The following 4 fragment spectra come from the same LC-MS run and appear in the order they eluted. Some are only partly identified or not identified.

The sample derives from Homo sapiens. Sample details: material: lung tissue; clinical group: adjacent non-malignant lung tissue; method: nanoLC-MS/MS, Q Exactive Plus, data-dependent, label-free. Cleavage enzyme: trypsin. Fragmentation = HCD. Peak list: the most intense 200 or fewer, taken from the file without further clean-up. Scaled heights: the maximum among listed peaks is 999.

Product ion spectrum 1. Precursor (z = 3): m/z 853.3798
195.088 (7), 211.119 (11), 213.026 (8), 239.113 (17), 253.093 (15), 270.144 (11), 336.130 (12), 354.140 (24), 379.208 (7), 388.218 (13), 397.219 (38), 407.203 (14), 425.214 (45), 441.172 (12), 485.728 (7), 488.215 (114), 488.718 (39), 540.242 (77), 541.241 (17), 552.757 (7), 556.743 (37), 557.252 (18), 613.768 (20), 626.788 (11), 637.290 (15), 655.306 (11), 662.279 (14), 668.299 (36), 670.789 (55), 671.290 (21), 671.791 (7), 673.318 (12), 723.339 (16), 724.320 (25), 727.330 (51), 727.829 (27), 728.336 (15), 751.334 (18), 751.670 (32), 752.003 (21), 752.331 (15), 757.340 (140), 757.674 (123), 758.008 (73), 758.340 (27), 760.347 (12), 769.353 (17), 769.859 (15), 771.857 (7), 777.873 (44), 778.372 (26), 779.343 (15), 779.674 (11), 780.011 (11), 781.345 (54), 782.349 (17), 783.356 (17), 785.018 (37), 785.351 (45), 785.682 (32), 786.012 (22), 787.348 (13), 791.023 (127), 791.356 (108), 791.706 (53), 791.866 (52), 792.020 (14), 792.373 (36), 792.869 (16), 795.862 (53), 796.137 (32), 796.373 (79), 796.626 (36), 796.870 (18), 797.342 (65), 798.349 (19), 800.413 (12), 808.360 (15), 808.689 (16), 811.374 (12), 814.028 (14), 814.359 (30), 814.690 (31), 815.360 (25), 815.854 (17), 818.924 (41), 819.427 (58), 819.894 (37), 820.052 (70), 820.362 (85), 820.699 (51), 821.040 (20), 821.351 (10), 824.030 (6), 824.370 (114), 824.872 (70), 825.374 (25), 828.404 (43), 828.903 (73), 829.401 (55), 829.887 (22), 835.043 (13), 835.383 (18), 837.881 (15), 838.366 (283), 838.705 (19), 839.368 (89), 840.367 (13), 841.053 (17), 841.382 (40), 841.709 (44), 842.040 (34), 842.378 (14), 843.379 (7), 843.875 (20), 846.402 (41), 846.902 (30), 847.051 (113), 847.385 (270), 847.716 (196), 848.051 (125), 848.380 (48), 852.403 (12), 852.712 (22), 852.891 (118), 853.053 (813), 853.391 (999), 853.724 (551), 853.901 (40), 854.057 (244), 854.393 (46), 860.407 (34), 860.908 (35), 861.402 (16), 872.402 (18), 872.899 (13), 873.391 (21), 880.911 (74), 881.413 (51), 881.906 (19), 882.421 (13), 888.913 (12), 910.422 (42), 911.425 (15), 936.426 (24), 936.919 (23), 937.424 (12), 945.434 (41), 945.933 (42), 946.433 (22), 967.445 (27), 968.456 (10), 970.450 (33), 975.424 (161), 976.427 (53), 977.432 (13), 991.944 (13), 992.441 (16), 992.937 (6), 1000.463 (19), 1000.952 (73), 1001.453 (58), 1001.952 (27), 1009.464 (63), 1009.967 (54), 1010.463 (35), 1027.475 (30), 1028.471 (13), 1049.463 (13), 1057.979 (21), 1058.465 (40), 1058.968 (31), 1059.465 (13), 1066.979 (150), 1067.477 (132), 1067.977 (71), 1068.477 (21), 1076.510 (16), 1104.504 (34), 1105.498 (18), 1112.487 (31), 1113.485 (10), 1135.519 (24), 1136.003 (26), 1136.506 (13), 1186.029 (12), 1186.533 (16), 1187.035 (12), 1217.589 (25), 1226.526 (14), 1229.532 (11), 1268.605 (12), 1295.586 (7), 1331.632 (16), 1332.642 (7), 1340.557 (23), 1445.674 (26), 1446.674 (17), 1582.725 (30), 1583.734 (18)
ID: VSTHDQELGHLNNHHGGSSSSGGSR picked at isotope +1
Confidence: 90%
Modifications: none
Calculated monoisotopic mass: 2556.1450 Da
Matched intensity: 77%
From protein: EMILIN-1 (EMILIN1, Q9Y6C2)
Ions assigned: 637.290 y7, 724.320 y8, 781.345 y9, 838.366 y10, 975.424 y11, 488.215 y11^2, 1112.487 y12, 556.743 y12^2, 1226.526 y13, 613.768 y13^2, 1340.557 y14, 670.789 y14^2, 727.330 y15^2, 795.862 y16^2, 824.370 y17^2, 880.911 y18^2, 945.434 y19^2, 1009.464 y20^2, 1066.979 y21^2, 757.340 y22^3, 1186.029 y23^2, 791.023 y23^3, 425.214 b4, 540.242 b5, 668.299 b6, 797.342 b7, 910.422 b8, 967.445 b9, 1104.504 b10, 552.757 b10^2, 1217.589 b11, 1331.632 b12, 1445.674 b13, 723.339 b13^2, 1582.725 b14, 860.407 b15^2, 888.913 b16^2, 820.362 y10-18, 662.279 y14-17^2, 787.348 y16-17^2, 872.402 y18-17^2, 936.426 y19-18^2, 1000.463 y20-18^2, 1000.952 y20-17^2, 1057.979 y21-18^2, 1058.465 y21-17^2, 270.144 b3-18, 407.203 b4-18, 783.356 b14-17^2, 397.219 a4, 1076.510 a10, 847.051 precursor-18^3, 847.385 precursor-17^3, 853.053 precursor^3, 195.088 int(GH), 211.119 int(TH-28), 239.113 int(TH), 253.093 int(HD), 336.130 int(THD-18), 354.140 int(THD), 441.172 int(STHD), 488.718 y11^2 13C, 541.241 b5 13C, 671.290 y14^2 13C, 671.791 y14^2 13C2, 727.829 y15^2 13C, 728.336 y15^2 13C2, 757.674 y22^3 13C, 758.008 y22^3 13C2, 758.340 y22^3 13C3, 782.349 y9 13C, 791.356 y23^3 13C, 798.349 b7 13C, 824.872 y17^2 13C, 825.374 y17^2 13C2, 839.368 y10 13C, 840.367 y10 13C2, 847.716 precursor-17^3 13C, 848.051 precursor-17^3 13C2, 848.380 precursor-17^3 13C3, 853.391 precursor^3 13C, 853.724 precursor^3 13C2, 854.057 precursor^3 13C3, 860.908 b15^2 13C, 872.899 y18-17^2 13C, 881.413 y18^2 13C, 911.425 b8 13C, 936.919 y19-18^2 13C, 937.424 y19-18^2 13C2, 945.933 y19^2 13C, 946.433 y19^2 13C2, 968.456 b9 13C, 976.427 y11 13C, 977.432 y11 13C2, 1001.453 y20-17^2 13C, 1001.952 y20-17^2 13C2, 1009.967 y20^2 13C, 1010.463 y20^2 13C2, 1058.968 y21-17^2 13C, 1059.465 y21-17^2 13C2, 1067.477 y21^2 13C, 1067.977 y21^2 13C2, 1068.477 y21^2 13C3, 1105.498 b10 13C, 1113.485 y12 13C, 1186.533 y23^2 13C, 1187.035 y23^2 13C2, 1332.642 b12 13C, 1446.674 b13 13C, 1583.734 b14 13C

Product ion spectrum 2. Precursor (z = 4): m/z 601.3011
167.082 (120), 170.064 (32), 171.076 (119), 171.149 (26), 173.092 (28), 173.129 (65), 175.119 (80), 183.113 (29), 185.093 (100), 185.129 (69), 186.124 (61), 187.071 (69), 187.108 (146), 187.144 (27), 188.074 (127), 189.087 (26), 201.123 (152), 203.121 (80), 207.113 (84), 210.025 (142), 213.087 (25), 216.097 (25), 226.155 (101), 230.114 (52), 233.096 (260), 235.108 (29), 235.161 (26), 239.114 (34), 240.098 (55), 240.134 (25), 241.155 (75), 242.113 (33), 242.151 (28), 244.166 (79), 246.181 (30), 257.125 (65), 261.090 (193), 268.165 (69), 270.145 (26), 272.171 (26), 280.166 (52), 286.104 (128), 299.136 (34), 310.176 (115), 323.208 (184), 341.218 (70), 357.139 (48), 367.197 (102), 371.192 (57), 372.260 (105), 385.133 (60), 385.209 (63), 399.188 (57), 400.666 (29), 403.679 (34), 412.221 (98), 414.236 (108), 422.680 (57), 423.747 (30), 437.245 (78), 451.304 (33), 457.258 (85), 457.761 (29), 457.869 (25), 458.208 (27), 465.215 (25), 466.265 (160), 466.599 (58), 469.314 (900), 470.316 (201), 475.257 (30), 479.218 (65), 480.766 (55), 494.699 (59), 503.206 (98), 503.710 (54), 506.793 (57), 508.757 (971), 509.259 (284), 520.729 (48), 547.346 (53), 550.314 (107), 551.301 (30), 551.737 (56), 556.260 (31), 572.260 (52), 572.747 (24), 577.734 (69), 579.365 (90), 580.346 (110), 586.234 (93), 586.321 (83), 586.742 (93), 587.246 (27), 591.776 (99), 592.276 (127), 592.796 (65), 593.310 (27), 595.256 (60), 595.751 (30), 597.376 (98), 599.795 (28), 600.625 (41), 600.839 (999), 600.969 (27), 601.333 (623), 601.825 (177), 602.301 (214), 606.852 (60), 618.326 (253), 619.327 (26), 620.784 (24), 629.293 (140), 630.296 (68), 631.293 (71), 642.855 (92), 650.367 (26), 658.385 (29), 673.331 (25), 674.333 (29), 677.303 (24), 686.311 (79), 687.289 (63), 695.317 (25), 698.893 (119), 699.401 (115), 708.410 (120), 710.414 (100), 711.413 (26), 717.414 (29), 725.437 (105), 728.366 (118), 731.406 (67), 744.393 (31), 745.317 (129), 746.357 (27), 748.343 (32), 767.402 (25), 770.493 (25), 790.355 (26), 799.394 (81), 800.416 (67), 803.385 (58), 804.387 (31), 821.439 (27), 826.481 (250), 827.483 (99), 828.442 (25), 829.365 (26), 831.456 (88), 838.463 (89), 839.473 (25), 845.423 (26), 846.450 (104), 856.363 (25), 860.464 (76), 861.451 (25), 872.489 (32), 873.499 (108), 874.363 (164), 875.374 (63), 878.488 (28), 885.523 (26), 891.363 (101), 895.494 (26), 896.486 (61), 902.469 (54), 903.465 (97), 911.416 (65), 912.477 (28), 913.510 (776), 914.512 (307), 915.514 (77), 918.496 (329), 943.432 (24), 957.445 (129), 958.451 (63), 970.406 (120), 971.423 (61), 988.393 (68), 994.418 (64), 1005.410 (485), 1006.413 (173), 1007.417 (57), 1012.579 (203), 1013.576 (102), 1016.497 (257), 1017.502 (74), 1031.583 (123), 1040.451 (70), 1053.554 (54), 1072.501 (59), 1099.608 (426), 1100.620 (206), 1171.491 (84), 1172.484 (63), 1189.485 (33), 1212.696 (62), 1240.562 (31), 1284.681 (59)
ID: METTHSFGNPSISVSTQQPPKK picked at isotope +1
Confidence: 90%
Modifications: none
Calculated monoisotopic mass: 2400.1744 Da
Matched intensity: 43%
From protein: Lipoma-preferred partner (LPP, Q93052)
Ions assigned: 372.260 y3, 469.314 y4, 235.161 y4^2, 597.376 y5, 725.437 y6, 826.481 y7, 913.510 y8, 457.258 y8^2, 1012.579 y9, 506.793 y9^2, 1099.608 y10, 550.314 y10^2, 1212.696 y11, 606.852 y11^2, 650.367 y12^2, 698.893 y13^2, 466.265 y13^3, 261.090 b2, 891.363 b8, 1005.410 b9, 503.206 b9^2, 551.737 b10^2, 1189.485 b11, 595.256 b11^2, 695.317 b13^2, 451.304 y4-18, 580.346 y5-17, 708.410 y6-17, 895.494 y8-18, 896.486 y8-17, 988.393 b9-17, 494.699 b9-17^2, 1171.491 b11-18, 686.311 b13-18^2, 233.096 a2, 167.082 int(PS-18), 171.076 int(ST-18), 173.129 int(SI-28), 183.113 int(SI-18), 185.093 int(PS), 187.108 int(SV), 189.087 int(ST), 201.123 int(SI), 207.113 int(SF-28), 226.155 int(PK), 230.114 int(TQ), 235.108 int(SF), 239.114 int(TH), 257.125 int(QQ), 299.136 int(NPS), 323.208 int(PPK), 385.209 int(PSIS), 412.221 int(NPSI), 457.761 y8^2 13C, 466.599 y13^3 13C, 470.316 y4 13C, 503.710 b9^2 13C, 699.401 y13^2 13C, 827.483 y7 13C, 914.512 y8 13C, 915.514 y8 13C2, 1006.413 b9 13C, 1007.417 b9 13C2, 1013.576 y9 13C, 1100.620 y10 13C

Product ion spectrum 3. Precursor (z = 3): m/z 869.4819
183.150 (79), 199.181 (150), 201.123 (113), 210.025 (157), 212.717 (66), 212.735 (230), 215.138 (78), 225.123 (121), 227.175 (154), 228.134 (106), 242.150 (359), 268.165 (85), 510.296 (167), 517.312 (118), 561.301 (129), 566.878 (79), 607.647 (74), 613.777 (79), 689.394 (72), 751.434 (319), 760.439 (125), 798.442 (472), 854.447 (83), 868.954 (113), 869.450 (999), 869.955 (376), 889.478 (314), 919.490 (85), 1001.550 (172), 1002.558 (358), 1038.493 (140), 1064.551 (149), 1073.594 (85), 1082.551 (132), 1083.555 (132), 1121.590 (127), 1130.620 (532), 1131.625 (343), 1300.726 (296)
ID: LQPGLLEPSELQGLGALEATAWALK picked at isotope +1
Confidence: 90%
Modifications: none
Calculated monoisotopic mass: 2604.4163 Da
Matched intensity: 49%
From protein: [F-actin]-monooxygenase MICAL1 (MICAL1, Q8TDZ2)
Ions assigned: 517.312 y4, 689.394 y6, 760.439 y7, 889.478 y8, 1002.558 y9, 1073.594 y10, 1130.620 y11, 1300.726 y13, 242.150 b2, 751.434 b7, 1064.551 b10, 919.490 y18-17^2, 225.123 b2-17, 199.181 int(LL-28), 227.175 int(LL), 228.134 int(GLG), 268.165 int(PGL), 1131.625 y11 13C

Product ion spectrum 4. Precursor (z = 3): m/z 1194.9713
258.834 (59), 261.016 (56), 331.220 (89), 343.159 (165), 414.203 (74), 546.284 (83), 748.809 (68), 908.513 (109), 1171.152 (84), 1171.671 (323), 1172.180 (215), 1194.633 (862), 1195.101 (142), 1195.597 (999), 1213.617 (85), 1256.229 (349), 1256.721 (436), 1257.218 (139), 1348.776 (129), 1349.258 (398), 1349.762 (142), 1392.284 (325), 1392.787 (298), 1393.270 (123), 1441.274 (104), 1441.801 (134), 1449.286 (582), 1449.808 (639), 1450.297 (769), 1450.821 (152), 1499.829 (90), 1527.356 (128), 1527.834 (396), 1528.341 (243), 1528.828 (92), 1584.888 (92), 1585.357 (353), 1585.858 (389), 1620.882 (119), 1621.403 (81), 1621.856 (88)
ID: NDLADGVNSGQGLGIEIIGTLQLVLC(cam)VLATTDRR picked at isotope +1
Confidence: 40%
Lower-ranked matches: NDLADGVN(deam)SGQGLGIEIIGTLQLVLC(cam)VLATTDRR - 40%
From protein: Aquaporin-1 (AQP1, P29972)
Ions assigned (best match): 331.220 y2, 546.284 y9^2, 908.513 y16^2, 1171.152 y21^2, 1256.229 y23^2, 1348.776 y25^2, 1392.284 y26^2, 1449.286 y27^2, 1527.356 y29^2, 1584.888 y30^2, 343.159 b3, 414.203 b4, 1527.834 y13-17, 1256.721 y23^2 13C, 1257.218 y23^2 13C2, 1392.787 y26^2 13C, 1528.828 y13-17 13C